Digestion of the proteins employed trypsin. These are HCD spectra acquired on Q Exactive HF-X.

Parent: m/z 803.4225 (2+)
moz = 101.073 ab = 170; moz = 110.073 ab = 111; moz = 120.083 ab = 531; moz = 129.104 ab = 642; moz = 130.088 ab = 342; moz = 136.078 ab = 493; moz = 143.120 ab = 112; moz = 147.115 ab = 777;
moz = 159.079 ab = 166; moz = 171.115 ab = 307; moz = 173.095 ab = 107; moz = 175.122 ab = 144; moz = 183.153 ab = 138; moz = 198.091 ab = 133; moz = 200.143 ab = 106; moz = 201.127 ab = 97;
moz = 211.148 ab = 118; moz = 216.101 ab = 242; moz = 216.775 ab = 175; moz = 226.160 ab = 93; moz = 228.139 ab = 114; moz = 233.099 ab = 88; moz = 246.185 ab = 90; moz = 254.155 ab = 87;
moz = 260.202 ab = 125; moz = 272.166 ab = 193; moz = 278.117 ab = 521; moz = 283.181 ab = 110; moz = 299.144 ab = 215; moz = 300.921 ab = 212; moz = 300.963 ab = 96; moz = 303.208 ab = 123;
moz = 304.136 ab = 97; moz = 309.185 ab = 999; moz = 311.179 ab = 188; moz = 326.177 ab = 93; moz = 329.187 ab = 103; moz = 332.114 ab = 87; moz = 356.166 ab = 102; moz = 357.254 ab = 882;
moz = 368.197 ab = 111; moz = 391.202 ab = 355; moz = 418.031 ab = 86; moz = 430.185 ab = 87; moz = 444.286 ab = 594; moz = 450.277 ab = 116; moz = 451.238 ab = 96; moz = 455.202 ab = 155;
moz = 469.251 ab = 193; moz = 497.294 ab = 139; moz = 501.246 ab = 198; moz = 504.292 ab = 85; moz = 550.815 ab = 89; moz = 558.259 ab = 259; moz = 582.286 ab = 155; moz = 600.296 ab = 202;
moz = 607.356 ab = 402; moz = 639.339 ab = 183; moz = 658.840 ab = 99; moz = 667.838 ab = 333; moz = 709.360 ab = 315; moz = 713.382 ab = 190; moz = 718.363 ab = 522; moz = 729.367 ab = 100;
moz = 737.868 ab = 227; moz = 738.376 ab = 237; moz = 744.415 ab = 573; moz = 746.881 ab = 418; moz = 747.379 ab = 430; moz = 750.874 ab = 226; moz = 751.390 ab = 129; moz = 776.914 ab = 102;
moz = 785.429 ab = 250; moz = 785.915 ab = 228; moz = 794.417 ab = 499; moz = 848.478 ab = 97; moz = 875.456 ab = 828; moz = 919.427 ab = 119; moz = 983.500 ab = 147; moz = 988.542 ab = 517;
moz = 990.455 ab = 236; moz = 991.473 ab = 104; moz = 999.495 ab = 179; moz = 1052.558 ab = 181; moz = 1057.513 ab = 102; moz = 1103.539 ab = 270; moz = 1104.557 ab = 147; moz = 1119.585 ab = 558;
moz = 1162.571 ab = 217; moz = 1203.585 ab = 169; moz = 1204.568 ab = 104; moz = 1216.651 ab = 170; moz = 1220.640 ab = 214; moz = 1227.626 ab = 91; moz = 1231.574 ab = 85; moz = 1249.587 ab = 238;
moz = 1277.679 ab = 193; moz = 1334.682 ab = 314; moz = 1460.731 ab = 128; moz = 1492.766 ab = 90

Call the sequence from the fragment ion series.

The precursor at m/z 803.4225, charge 2+, has a neutral mass of 1604.830 Da.

The y-ion series, read from the C-terminus, with a start of 19.018 (water plus a proton):
y1 147.115: +128.097 = K
y2 260.202: +113.087 = L/I
y3 357.254: +97.052 = P
y4 444.286: +87.032 = S
y5 607.356: +163.070 = Y
y6 744.415: +137.059 = H
y7 875.456: +131.041 = M
y8 988.542: +113.086 = L/I
y9 1119.585: +131.043 = M
y10 1220.640: +101.055 = T
y? 1334.682: +114.042 = a mass that would fit N, or G + G
y? 1492.766: +158.084 = a gap, perhaps A + S, or G + T
The gap from the last y ion to the whole peptide (MH+) is 113.07, which corresponds to L/I

b series, N-terminal end first, starting from the mass of a proton (1.007):
b2 171.115: +170.108 = a gap, perhaps A + V, or G + L/I
b3 272.166: +101.051 = T
b4 329.187: +57.021 = G
b? 999.495: +670.308 = an open gap
b? 1162.571: +163.076 = Y
b? 1249.587: +87.016 = S
From the last b ion up to MH+ less water: 338.24 = an open gap

From b 171.115, y 1492.766 and the neutral mass: 57.04 = G
From b 329.187, y 1220.640 and the neutral mass: 57.02 = G

LGTGGTMIMHYSPLK, calculated mass 1604.805 Da, is the peptide that was matched. These steps cannot tell L from I.

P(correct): 0.99
Identified fragments: 110.073: imm. H | 129.104: y1-18 | 130.088: y1-17 | 136.078: imm. Y | 143.120: a2 | 147.115: y1 | 159.079: int GT | 171.115: b2 | 183.153: int PL-28 | 198.091: int GTG-18 | 211.148: int PL | 216.101: int GTG | 233.099: int TM | 254.155: b3-18 | 260.202: y2 | 272.166: b3 | 311.179: b4-18 | 329.187: b4 | 357.254: y3 | 368.197: b5-18 | 444.286: y4 | 469.251: b6-18 | 600.296: b7-18 | 607.356: y5 | 639.339: y11^2+ | 658.840: y12-18^2+ | 667.838: y12^2+ | 709.360: y13-18^2+ | 713.382: b8-18 | 718.363: y13^2+ | 737.868: y14-18^2+ | 738.376: y14-17^2+ | 744.415: y6 | 746.881: y14^2+ | 747.379: y14^2+ 13C | 794.417: precursor-18^2+ | 875.456: y7 | 988.542: y8 | 999.495: b10 | 1119.585: y9 | 1162.571: b11 | 1220.640: y10 | 1231.574: b12-18 | 1249.587: b12 | 1334.682: y12 | 1492.766: y14